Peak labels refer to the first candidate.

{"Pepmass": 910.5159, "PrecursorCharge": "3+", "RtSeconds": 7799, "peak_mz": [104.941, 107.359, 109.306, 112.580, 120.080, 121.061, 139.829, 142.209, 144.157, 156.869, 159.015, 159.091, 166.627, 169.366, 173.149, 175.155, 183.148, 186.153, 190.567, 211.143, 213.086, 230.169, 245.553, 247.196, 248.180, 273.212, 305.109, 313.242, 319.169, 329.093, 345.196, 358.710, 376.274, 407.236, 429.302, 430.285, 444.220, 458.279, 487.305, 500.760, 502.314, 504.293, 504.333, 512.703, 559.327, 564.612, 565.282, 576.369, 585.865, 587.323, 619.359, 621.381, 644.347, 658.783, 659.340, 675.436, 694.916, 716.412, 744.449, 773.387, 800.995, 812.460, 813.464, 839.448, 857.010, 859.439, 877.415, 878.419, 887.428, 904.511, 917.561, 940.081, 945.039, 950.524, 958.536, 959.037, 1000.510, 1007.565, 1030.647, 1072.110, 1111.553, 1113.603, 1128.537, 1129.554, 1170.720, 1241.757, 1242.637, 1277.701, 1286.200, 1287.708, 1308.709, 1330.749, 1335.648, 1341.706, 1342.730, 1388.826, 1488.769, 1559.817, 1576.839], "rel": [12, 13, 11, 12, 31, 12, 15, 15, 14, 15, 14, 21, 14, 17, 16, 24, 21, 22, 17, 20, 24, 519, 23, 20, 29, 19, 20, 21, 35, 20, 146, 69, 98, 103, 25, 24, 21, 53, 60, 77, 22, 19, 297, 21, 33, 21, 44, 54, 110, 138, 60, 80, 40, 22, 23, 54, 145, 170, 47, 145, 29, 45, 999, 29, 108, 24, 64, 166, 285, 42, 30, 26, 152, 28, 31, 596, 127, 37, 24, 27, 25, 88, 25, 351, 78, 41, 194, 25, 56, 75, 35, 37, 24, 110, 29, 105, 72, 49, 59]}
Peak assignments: y5 = 813.46 | b13 2+ = 959.04 | cleaved tag = 230.17 | b8 = 1129.55 | y2 = 504.33 | b6 = 887.43 | b9 = 1242.64 | y4 = 716.41 | b1 = 345.20 | y8 2+ = 694.92 | b5 = 773.39 | b3 = 587.32 | b7 = 1000.51 | y6 2+ = 585.87 | b10 = 1341.71 | y8 = 1388.83 | y5 2+ = 407.24 | y1 = 376.27 | b16 2+ = 1113.60 | y7 2+ = 621.38 | y6 = 1170.72 | b11 = 1488.77 | y4 2+ = 358.71 | y3 = 619.36 | y2-NH3 = 487.31 | int. VFAK(+229.16) = 675.44 | int. FAK(+229.16) = 576.37 | b2 = 458.28 | b12 = 1559.82 | y9 2+ = 744.45 | parent-H2O 3+ = 904.51 | y7 = 1241.76 | b4 = 644.35 | b14 2+ = 1007.57 | a3 = 559.33 | imm F = 120.08 | y10 2+ = 801.00 | b13-NH3 2+ = 950.52 | y15 2+ = 1072.11 | int. AK(+229.16) = 429.30 | b8-H2O = 1111.55 | a2 = 430.29 | a6 = 859.44 | int. PD = 213.09
Suggested sequence: (+229.16)-DLEGENIEIVFAK(+229.16)PPDQK(+229.16), probability 99%
Modifications: a TMT 6/10/11-plex tag on the N-terminus, a TMT 6/10/11-plex tag on K13 and a TMT 6/10/11-plex tag on K18 | Elemental formula: C115[13C]12H204N25[15N]3O37 | Calculated mass: 2728.5256 Da | Intensity explained: 76% | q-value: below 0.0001 | Protein match: Synaptotagmin binding cytoplasmic RNA interacting protein (SYNCRIP, A0ABI7Y5X3) | Residues: 407-424 | Neutral mass: 2728.526 Da | Residues whose order the peaks leave open: none

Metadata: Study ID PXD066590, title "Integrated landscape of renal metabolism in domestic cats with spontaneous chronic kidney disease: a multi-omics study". The sample was taken from Felis catus. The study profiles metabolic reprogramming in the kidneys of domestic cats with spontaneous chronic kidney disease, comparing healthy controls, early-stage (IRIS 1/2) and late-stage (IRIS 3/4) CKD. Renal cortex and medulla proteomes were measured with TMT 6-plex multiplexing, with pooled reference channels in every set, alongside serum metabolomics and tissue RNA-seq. The sample: material: kidney cortex. The peptides result from digestion with trypsin. Instrument used: Orbitrap Fusion Lumos.